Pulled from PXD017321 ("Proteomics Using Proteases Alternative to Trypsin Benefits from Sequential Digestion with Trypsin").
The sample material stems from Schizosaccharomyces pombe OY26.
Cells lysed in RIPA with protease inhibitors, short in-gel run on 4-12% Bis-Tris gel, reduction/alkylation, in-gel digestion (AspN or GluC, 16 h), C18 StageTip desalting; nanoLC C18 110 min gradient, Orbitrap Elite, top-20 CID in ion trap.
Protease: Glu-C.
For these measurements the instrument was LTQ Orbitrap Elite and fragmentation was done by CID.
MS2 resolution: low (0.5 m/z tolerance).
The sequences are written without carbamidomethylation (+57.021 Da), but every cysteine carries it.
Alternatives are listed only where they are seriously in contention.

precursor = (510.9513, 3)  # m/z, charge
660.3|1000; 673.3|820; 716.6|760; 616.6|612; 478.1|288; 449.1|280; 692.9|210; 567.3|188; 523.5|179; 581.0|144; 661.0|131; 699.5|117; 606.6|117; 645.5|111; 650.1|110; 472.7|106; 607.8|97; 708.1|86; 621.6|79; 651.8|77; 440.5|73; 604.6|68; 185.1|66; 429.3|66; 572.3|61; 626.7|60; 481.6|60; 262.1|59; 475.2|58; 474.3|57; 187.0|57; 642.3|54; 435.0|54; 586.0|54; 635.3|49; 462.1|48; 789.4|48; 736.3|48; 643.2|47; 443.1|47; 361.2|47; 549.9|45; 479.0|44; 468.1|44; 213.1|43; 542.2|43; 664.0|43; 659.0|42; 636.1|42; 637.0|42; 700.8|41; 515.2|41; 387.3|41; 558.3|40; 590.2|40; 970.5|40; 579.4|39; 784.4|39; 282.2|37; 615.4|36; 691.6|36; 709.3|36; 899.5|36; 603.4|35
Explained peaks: 262.1: y2 +KD | 361.2: y3 +V | 474.3: y4 +I | 603.4: y5 +E | 789.4: y7 +DA | 523.5: y9^2 +KK | 581.0: y10^2 +D | 616.6: y11^2 +A | 673.3: y12^2 +I | 449.1: y12^3 | 716.6: y13^2 +S | 478.1: y13^3 | 187.0: b2 +VS | 429.3: b8^2 | 586.0: b11^2 +AEI | 635.3: b12^2 +V | 699.5: b13^2 +K
Best candidate: VSIADKKDAEIVKD
Estimated confidence: secure, 99%
Modifications: none | Share of listed intensity explained: 48% | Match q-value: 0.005 | Protein: Protein transport protein sec31 (sec31, O13637) | Residues: 529-542 | Measured neutral mass: 1529.832 Da